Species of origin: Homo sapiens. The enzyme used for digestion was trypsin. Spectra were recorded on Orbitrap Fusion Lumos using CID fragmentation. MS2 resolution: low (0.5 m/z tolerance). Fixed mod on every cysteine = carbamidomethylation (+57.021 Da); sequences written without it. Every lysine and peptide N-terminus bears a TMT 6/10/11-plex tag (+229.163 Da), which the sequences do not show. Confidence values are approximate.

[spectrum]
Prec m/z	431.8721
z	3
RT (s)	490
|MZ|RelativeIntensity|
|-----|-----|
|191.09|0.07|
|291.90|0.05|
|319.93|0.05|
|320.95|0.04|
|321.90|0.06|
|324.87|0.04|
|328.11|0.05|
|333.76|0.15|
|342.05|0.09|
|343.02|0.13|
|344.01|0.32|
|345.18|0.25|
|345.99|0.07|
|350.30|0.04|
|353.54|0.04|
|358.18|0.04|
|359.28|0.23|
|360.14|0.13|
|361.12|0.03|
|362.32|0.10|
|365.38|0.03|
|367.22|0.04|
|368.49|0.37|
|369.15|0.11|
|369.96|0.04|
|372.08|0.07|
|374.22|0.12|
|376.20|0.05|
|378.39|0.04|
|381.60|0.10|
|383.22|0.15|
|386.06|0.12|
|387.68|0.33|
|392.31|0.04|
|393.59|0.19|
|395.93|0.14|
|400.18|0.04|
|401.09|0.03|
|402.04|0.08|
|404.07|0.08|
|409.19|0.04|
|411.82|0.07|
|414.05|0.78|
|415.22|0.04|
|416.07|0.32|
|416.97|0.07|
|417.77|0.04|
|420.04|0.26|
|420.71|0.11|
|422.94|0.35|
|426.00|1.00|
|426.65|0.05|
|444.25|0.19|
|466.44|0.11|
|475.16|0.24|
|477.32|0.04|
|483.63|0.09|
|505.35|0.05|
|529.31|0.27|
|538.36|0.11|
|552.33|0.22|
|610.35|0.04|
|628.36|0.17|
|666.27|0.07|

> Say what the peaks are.
y2 at 191.09, y3 at 328.11, y5 at 529.31, y6 at 666.27, y6 2+ at 333.76, b2 at 444.25, b4 at 628.36, b5 2+ at 383.22, b7 2+ at 483.63, b8 2+ at 552.33, b9 3+ at 387.68, b4-H2O at 610.35, b5-H2O 2+ at 374.22, a2 at 416.07

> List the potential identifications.
DVPSHSNHGD (firm)

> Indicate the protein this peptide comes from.
Tetratricopeptide repeat protein 14 (TTC14, Q96N46), residues 169 to 178.